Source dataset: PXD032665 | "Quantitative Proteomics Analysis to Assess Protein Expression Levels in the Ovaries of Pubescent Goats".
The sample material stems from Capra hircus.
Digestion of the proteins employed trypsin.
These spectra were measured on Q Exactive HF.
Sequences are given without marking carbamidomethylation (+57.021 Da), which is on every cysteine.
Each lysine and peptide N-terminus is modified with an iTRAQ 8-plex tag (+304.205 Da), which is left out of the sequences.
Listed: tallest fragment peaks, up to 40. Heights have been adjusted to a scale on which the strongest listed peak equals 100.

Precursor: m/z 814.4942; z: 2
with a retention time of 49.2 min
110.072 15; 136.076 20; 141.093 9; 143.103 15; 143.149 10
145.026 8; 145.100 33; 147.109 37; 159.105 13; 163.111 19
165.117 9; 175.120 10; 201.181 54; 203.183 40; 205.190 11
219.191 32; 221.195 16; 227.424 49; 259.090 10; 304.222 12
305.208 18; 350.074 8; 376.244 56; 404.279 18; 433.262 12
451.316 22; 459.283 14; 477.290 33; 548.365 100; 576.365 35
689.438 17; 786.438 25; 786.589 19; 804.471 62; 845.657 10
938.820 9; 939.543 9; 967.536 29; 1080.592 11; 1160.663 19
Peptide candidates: {"ATVLN[+0.9840]YLPK": 0.99}
Chemical formula: C62[13C]14H126N16[15N]2O20
Calculated mass: 1626.9806 Da
Bonds covered: 8 of 8
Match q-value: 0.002
Residues whose order the peaks leave open: none
Annotated peaks:
110.072 15 unassigned; 136.076 20 imm Y; 141.093 9 unassigned; 143.103 15 unassigned; 143.149 10 unassigned
145.026 8 unassigned; 145.100 33 unassigned; 147.109 37 unassigned; 159.105 13 unassigned; 163.111 19 unassigned
165.117 9 unassigned; 175.120 10 unassigned; 201.181 54 unassigned; 203.183 40 unassigned; 205.190 11 unassigned
219.191 32 unassigned; 221.195 16 unassigned; 227.424 49 unassigned; 259.090 10 unassigned; 304.222 12 unassigned
305.208 18 intact tag; 350.074 8 unassigned; 376.244 56 b1; 404.279 18 unassigned; 433.262 12 unassigned
451.316 22 y1; 459.283 14 b2-H2O; 477.290 33 b2; 548.365 100 y2; 576.365 35 b3
689.438 17 b4; 786.438 25 unassigned; 786.589 19 unassigned; 804.471 62 b5; 845.657 10 unassigned
938.820 9 unassigned; 939.543 9 y5; 967.536 29 b6; 1080.592 11 unassigned; 1160.663 19 b8-NH3